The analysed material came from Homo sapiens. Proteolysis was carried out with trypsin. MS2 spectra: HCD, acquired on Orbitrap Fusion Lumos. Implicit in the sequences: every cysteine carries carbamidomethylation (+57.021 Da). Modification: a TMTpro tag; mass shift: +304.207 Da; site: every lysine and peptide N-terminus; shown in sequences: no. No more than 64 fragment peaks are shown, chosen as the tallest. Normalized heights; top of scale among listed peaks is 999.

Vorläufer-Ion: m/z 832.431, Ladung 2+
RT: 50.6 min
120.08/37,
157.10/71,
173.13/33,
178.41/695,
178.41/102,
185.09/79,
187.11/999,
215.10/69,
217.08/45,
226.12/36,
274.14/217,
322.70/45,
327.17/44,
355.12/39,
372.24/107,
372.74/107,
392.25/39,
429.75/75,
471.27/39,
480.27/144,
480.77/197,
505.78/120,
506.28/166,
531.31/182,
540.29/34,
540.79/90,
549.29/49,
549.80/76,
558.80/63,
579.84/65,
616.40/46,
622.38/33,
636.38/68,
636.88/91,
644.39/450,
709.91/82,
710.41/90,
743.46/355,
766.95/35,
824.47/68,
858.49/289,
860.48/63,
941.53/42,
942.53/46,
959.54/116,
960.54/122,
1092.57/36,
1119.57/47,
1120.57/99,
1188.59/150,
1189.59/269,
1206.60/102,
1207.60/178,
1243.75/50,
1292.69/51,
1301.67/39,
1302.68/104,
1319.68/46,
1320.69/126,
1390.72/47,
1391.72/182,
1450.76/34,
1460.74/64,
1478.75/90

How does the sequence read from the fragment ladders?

For precursor m/z 832.431 and charge 2+: neutral mass 1662.847 Da.

b ladder, read from the N-terminal end, beginning with a proton (1.007):
b2 531.31: +530.30 = a gap (could be E + P, after taking off the terminal +304.21, in either order)
b3 644.39: +113.08 = L/I
b4 743.46: +99.07 = V
b5 858.49: +115.03 = D
b6 959.54: +101.05 = T
b7 1119.57: +160.03 = C(+57.02)
b8 1206.60: +87.03 = S
b9 1319.68: +113.08 = L/I
b10 1390.72: +71.04 = A
From the last b ion up to MH+ less water: 255.12 = residues not identified by this step

Putting the steps together: (530.30 Da)LVDTCSLA(255.12 Da). This is not a full sequence. L is written for L/I.

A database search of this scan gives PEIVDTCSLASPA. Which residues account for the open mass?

530.30 = (tmtpro)-PE (calculated 530.303)
255.12 = SPA (calculated 255.122)
Its calculated mass is 1662.846 Da, and the precursor gives 1662.847.

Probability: 99%
Explained peaks: internal SP-CO at 157.10, internal SP at 185.09, y2 at 187.11, internal VD at 215.10, internal DT at 217.08, y3 at 274.14, y4-H2O at 327.17, b2 at 531.31, a3 at 616.40, b3 at 644.39, b4 at 743.46, b5 at 858.49, b6-H2O at 941.53, b6-H2O iso1 at 942.53, b6 at 959.54, b6 iso1 at 960.54, b7 at 1119.57, b8-H2O at 1188.59, b8 at 1206.60, b9-H2O at 1301.67, b9 at 1319.68, b10 at 1390.72